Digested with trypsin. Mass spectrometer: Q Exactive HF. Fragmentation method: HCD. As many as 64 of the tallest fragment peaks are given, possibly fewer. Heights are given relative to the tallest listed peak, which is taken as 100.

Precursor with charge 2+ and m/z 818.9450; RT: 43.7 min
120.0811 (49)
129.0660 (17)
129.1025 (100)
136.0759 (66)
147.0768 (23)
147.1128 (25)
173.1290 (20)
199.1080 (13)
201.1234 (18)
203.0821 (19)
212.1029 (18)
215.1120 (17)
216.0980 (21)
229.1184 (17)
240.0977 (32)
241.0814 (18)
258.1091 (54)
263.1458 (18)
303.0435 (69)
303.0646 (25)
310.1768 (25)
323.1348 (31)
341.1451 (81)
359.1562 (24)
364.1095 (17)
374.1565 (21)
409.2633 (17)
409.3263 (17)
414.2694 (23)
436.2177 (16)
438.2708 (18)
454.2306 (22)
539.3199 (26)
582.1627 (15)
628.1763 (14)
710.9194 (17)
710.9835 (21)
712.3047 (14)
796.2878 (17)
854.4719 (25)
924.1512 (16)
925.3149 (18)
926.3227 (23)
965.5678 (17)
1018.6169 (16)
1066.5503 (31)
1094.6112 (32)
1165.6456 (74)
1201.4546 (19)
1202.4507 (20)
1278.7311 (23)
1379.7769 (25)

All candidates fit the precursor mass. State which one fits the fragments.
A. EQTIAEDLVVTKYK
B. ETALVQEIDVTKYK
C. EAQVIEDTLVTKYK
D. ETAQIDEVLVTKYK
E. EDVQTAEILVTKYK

Candidate A, EQTIAEDLVVTKYK. Counting the matched b and y ions gives 11 for A, 4 for B, 4 for C, 5 for D and 4 for E.

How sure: 99%
Peaks accounted for: y1-H2O (129.10); b3-H2O (341.15); y10 (1165.65); immonium Y (136.08); b2 (258.11); y9 (1094.61); b2-H2O (240.10); y4 (539.32); y12 (1379.78); y2 (310.18); y1 (147.11); b3 (359.16); y11 (1278.73); b4-H2O (454.23); y3 (438.27); b2-NH3 (241.08); y8 (965.57)